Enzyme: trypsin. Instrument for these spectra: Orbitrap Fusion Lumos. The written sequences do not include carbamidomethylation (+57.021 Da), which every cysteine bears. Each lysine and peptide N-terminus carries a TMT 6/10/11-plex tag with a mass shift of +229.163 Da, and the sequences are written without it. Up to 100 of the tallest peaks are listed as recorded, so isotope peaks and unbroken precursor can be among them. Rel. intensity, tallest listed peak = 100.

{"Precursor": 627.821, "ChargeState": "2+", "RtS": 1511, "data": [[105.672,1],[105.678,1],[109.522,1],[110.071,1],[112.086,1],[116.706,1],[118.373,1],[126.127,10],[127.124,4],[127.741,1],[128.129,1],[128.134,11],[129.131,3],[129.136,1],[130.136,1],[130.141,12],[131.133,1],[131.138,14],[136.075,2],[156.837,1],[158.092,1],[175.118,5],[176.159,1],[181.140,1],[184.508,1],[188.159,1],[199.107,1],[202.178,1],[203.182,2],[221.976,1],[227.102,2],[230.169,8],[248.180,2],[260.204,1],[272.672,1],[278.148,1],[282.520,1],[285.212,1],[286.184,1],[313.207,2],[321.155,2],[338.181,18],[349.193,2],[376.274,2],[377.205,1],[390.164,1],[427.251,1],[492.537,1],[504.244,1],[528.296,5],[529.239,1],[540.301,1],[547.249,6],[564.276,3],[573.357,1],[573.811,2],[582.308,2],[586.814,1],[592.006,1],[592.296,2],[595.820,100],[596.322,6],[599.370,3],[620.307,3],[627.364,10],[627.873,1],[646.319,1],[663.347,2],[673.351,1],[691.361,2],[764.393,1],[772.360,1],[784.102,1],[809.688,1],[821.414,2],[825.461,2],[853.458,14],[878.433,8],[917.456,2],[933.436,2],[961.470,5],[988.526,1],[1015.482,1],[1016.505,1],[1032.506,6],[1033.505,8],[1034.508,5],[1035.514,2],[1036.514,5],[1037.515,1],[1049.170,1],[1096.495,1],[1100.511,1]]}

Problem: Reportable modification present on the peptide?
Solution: Affirmative: oxidation on M1.

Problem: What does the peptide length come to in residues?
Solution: 9 residues.

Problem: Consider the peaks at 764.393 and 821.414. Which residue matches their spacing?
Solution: A difference of 57.021 is observed; it matches glycine (G), residue mass 57.021.

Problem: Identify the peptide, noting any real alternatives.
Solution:
1) M(ox)GGTVPEYR (0.99)

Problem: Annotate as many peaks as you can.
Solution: y1 175.118, y2 338.181, y4 564.276, y5 663.347, y6 764.393, y7 821.414, y8 878.433, b1 377.205, b4 592.296, b5 691.361, b7 917.456, y1-17 158.092, y2-17 321.155, y4-17 547.249, y5-17 646.319, b3-64 427.251, b4-64 528.296, b5-64 627.364, b5-18 673.351, b7-64 853.458, p-64^2 595.820, PEY internal 390.164, R-17 immonium 112.086, Y immonium 136.075, tag ion 230.169, tag reporter 126.127, tag reporter 127.124, tag reporter 128.129, tag reporter 128.134, tag reporter 129.131, tag reporter 129.136, tag reporter 130.136, tag reporter 130.141, tag reporter 131.133, tag reporter 131.138, p-64^2 M+1 596.322

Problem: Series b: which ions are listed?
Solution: b1, b4, b5 and b7.